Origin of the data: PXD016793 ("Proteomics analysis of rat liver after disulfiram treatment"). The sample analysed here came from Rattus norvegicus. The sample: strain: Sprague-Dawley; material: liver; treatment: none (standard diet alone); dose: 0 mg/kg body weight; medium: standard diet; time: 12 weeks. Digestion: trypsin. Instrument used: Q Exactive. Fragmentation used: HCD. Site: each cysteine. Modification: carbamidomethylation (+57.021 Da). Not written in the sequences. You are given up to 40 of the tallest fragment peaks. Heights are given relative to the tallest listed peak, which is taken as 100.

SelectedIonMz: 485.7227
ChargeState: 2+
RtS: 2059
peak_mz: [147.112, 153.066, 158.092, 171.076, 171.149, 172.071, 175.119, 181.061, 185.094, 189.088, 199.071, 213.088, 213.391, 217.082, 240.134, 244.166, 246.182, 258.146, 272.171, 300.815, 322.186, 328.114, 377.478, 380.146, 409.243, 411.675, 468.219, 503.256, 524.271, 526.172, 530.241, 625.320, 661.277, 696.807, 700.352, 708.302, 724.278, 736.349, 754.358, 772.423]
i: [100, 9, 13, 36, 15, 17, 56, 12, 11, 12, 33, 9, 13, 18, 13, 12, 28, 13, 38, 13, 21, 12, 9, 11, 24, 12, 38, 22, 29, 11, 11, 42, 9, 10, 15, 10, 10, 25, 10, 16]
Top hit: ESETDYVK
Posterior probability: 0.99
Matched intensity: 42%
Cleavages seen: 6 of 7
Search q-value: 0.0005
Residues whose order the peaks leave open: E1-S2
Identified fragments:
* 147.112 = y1
* 625.320 = y5
* 199.071 = b2-H2O
* 524.271 = y4
* 246.182 = y2
* 736.349 = y6-H2O
* 409.243 = y3
* 217.082 = b2
* 189.088 = a2
* 328.114 = b3-H2O
* 380.146 = TDY internal
* 754.358 = y6